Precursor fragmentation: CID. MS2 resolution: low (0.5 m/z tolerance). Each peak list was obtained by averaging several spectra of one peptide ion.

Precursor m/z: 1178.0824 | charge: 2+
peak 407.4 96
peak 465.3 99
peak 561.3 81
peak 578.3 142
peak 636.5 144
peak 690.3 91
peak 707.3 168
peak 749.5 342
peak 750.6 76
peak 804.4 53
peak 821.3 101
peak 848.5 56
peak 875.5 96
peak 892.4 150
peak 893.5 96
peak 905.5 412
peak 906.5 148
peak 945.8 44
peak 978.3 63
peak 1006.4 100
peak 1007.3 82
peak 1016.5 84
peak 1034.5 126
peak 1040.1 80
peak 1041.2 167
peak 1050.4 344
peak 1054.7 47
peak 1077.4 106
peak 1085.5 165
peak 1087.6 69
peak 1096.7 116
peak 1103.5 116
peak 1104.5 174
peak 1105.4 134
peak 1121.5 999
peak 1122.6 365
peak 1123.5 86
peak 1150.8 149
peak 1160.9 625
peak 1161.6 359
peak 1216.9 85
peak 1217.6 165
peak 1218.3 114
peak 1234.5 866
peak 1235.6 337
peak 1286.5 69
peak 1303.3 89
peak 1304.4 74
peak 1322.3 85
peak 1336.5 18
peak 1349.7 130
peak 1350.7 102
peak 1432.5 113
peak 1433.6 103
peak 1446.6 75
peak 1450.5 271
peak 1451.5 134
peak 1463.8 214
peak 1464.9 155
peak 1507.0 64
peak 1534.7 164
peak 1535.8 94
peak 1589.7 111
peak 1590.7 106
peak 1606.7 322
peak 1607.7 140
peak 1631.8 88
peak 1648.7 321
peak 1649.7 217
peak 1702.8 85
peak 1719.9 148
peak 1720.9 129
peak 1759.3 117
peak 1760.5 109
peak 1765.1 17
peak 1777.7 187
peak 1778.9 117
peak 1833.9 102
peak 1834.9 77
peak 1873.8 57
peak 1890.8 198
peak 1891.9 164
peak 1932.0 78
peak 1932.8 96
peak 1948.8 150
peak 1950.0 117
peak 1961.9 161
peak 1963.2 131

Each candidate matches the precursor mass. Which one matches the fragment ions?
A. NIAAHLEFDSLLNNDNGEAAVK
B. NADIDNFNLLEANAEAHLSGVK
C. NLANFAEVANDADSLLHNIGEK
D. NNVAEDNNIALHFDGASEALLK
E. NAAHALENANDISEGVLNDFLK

The answer is E. Totals of matched b and y ions: 4 for A, 5 for B, 4 for C, 5 for D and 31 for E.

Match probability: 99%
Annotated peaks:
1121.5  y(10) or b(11)
1234.5  y(11) or b(12)
905.5  y(8)
1050.4  y(19)^2
749.5  y(6)
1606.7  b(16)
1648.7  y(15)
1450.5  b(14)
1649.7  y(15)+i
1463.8  y(13)
1890.8  y(17)
1777.7  y(16)
1104.5  y(10)-NH3 or b(11)-NH3
707.3  b(7)
1085.5  y(20)^2
1217.6  y(11)-NH3 or b(12)-NH3
1534.7  y(14)
1891.9  y(17)+i
1961.9  y(18)
1464.9  y(13)+i
892.4  b(9)
1948.8  b(19)
1719.9  b(17)
906.5  y(8)+i
636.5  y(5)
578.3  b(6)
1607.7  b(16)+i
1451.5  b(14)+i
1349.7  y(12)
1720.9  b(17)+i
1034.5  y(9)
1950.0  b(19)+i
1103.5  b(11)-H2O or y(10)-H2O
1432.5  b(14)-H2O
1589.7  b(16)-NH3
1590.7  b(16)-NH3+i
1833.9  b(18)
1350.7  y(12)+i
821.3  b(8)
1006.4  b(10)
465.3  b(5)
407.4  y(3)
875.5  b(9)-NH3
1932.8  b(19)-NH3+i
893.5  b(9)+i
1535.8  y(14)+i
690.3  b(7)-NH3
1631.8  y(15)-NH3
1702.8  b(17)-NH3
1016.5  y(9)-H2O
561.3  b(6)-NH3 or b(11)^2
1932.0  b(19)-NH3
1834.9  b(18)+i
750.6  y(6)+i
1446.6  y(13)-NH3
978.3  a(10)
1873.8  y(17)-NH3
848.5  y(7)
804.4  b(8)-NH3
945.8  y(17)^2